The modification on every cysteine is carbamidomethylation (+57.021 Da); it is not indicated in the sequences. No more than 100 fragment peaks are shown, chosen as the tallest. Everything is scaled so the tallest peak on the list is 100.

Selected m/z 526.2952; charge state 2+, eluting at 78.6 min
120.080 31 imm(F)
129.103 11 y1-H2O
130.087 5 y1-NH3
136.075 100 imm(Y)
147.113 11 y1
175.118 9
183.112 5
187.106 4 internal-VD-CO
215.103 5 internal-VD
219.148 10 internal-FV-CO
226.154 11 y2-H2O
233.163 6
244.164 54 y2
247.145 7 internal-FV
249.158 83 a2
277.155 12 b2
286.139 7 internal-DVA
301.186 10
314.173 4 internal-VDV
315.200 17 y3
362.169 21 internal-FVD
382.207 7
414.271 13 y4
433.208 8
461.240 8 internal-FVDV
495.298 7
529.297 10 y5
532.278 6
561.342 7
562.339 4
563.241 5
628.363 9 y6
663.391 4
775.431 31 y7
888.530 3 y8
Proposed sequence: YIFVDVAPK - 99%
Modifications: none
Molecular formula: C52H78N10O13
Monoisotopic mass: 1050.5750 Da
Precursor error: +0.8 ppm
Bond coverage: 8 of 8
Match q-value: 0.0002
From protein: Mitochondrial import inner membrane translocase subunit Tim21 (Timm21, Q5U2X7)
Location: 224-232
Organism: Rattus norvegicus
Neutral mass: 1050.576 Da
Residues the ladder does not order: none

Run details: Sampled organism(s): Rattus norvegicus. Cell lysates run briefly into SDS-PAGE, in-gel reduction, alkylation and trypsin digestion; nanoLC on 50 cm C18 column with 2 h gradient, Q Exactive label-free DDA. Recorded for this sample: material: neonatal cardiomyocyte and sympathetic neuron co-culture cells; treatment: co-culture with sympathetic stellate neurons. Cleaved with trypsin. What were the spectra measured on? Q Exactive.